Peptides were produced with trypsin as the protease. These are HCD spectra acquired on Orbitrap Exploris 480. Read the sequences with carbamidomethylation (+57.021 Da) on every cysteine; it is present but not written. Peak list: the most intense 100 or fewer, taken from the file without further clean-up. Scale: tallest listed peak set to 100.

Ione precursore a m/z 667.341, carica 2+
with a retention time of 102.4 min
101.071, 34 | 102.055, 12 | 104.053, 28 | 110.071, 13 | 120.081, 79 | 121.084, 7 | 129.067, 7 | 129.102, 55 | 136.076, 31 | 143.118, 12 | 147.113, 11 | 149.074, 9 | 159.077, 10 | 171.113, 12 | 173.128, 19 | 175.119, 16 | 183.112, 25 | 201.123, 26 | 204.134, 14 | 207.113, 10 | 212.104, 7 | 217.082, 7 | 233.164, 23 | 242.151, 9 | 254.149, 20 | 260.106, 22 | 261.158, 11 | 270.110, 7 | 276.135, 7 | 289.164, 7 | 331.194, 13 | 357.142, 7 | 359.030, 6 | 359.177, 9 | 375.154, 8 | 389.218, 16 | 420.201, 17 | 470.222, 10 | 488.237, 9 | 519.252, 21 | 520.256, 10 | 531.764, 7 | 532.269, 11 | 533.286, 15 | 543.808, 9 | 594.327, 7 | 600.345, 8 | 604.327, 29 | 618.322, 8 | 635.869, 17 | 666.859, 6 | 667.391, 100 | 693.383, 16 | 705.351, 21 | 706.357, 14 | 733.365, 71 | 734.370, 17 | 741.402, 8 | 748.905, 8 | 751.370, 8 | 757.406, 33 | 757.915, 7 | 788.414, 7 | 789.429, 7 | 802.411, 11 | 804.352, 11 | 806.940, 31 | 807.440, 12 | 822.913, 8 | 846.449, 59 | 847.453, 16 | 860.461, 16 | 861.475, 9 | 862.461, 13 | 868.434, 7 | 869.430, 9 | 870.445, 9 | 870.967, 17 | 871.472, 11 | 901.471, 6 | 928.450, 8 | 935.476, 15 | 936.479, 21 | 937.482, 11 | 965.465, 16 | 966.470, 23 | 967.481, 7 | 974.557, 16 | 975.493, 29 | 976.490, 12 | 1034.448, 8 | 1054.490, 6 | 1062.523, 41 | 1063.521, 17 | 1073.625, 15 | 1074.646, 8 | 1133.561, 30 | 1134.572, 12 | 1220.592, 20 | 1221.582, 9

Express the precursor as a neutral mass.
1332.667 Da, i.e. (m/z − 1.00728) × 2.

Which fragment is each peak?
175.12,y1 +R
289.16,y2 +N
420.20,y3 +M
533.29,y4 +L
604.33,y5 +A
733.37,y6 +E
846.45,y7 +I
975.49,y8 +E
1062.52,y9 +S
531.76,y9++
1133.56,y10 +A
1220.59,y11 +S
201.12,b2 +LS
488.24,b5 +ASE
183.11,b2-H2O
254.15,b3-H2O
470.22,b5-H2O
173.13,a2
359.18,internal LMN
375.15,internal SASE
102.06,E immonium
104.05,M immonium
734.37,y6 iso1
847.45,y7 iso1
976.49,y8 iso1
1063.52,y9 iso1
1134.57,y10 iso1

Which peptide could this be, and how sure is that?
LSASEIEALMNR
Posterior probability: 0.99
Also possible: nothing close
Likely interfering peptide: FLLHYNFPPYSVGETGR (3+), giving b2 261.16, y5 519.25, y6 618.32, y7 705.35, b7 935.48, y9 965.47